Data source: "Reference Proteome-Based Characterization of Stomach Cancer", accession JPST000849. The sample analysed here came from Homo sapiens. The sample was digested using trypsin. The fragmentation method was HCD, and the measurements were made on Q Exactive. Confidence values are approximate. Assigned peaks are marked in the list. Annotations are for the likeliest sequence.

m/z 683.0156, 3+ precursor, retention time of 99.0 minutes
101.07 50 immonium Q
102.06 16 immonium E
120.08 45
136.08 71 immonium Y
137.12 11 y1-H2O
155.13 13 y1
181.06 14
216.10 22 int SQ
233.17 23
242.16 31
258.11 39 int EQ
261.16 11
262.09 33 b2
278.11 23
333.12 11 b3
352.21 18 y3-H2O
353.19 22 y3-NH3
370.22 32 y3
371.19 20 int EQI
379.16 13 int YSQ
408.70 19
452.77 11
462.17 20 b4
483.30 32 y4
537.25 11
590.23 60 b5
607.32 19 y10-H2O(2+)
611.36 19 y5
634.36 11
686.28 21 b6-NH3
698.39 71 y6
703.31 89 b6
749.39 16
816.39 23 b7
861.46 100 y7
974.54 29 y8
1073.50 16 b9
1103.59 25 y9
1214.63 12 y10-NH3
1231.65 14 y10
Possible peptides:
1. NM[Oxidation]AEQIIQEIYSQIQSK[Label:13C(6)15N(2)] (confidence 99%)
Modifications: oxidation on M2 and a heavy SILAC label on K17
Molecular formula: C81[13C]6H143N21[15N]2O31S
Calculated monoisotopic mass: 2046.0183 Da
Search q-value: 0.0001
Protein: Transketolase (TKT, P29401)
Residues: 265-281
Species: Homo sapiens